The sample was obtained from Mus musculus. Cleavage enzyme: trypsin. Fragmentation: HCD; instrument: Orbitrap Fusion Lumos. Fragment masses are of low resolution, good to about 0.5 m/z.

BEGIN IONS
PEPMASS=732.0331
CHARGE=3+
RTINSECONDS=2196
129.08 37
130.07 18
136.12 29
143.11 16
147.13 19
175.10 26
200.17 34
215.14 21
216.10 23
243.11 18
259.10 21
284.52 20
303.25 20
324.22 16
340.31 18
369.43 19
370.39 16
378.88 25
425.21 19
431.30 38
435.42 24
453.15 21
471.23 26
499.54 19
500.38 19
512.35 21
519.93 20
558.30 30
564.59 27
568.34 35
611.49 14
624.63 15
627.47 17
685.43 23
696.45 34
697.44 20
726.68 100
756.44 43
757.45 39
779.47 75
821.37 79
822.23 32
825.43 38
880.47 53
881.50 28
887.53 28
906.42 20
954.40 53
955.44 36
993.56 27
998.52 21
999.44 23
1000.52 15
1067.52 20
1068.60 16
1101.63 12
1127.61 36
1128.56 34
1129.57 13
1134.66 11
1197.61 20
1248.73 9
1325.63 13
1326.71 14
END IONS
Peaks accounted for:
  143.11 b2²⁺
  175.10 y1
  303.25 y2
  378.88 b6²⁺
  431.30 y3
  435.42 b7²⁺
  564.59 b9²⁺
  568.34 y4
  627.47 b5
  685.43 b11²⁺
  696.45 y5
  697.44 y5 isotope
  756.44 b6
  825.43 y6
  954.40 y7
  955.44 y7 isotope
  998.52 b8
  1067.52 y8
  1068.60 y8 isotope
  1127.61 b9
  1325.63 y10
Rank 1: QRLTQELEELEEQHQQR, very strong
Elemental formula: C90H148N30O34; Calculated monoisotopic mass: 2193.0774 Da; Error: +0.0 ppm; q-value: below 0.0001; Protein match: Family with sequence similarity 184, member A (Fam184a, E9PW83); Residues: 730-746